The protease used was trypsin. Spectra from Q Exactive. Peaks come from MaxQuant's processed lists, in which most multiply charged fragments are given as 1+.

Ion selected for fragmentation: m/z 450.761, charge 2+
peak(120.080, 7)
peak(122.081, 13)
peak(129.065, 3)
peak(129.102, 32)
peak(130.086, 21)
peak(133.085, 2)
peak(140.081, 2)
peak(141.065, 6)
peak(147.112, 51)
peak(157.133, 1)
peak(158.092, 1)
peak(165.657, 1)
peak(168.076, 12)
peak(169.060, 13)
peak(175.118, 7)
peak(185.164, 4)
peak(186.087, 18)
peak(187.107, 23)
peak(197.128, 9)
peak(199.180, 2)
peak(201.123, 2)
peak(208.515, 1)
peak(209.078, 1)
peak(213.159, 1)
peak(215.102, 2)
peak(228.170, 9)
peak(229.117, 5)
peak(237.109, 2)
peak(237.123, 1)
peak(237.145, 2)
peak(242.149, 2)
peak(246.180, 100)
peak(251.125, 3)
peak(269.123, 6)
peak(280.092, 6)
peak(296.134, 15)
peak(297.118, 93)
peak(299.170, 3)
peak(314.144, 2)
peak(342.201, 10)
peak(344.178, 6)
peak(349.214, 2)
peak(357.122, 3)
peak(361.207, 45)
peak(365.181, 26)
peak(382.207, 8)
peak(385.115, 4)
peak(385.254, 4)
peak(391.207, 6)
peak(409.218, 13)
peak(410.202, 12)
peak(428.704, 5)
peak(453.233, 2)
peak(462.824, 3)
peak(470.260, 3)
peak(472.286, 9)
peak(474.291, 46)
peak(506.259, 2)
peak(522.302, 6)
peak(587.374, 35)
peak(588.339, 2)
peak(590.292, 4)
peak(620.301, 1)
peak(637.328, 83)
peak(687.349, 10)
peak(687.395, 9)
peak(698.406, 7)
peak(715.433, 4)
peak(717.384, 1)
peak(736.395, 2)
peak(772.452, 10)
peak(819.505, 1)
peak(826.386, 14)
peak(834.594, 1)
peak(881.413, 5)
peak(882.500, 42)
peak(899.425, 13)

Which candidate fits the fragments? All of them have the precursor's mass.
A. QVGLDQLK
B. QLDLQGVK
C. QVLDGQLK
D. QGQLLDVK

QGQLLDVK, listed as D. Count the b and y ions that match: 2 for A, 5 for B, 2 for C and 9 for D.

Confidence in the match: 99%
Labelled peaks:
- y1+, 147.112
- y2+, 246.180
- y3+, 361.207
- y4+, 474.291
- y5+, 587.374
- y6+, 715.433
- y7+, 772.452
- b2+, 186.087
- b3+, 314.144
- y1-H2O+, 129.102
- y1-NH3+, 130.086
- y2-H2O+, 228.170
- y3-NH3+, 344.178
- y6-NH3+, 698.406
- y6-H2O++, 349.214
- b2-H2O+, 168.076
- b2-NH3+, 169.060
- b3-H2O+, 296.134
- b3-NH3+, 297.118
- b4-H2O+, 409.218
- b4-NH3+, 410.202
- b5-H2O+, 522.302
- b6-H2O+, 637.328
- b7-H2O+, 736.395
- a2+, 158.092
- int. DV-CO, 187.107
- int. LD-CO, 201.123
- int. DV, 215.102
- int. LD, 229.117
- int. QL, 242.149
- int. GQL, 299.170
- int. LLD, 342.201
- int. QLLD, 470.260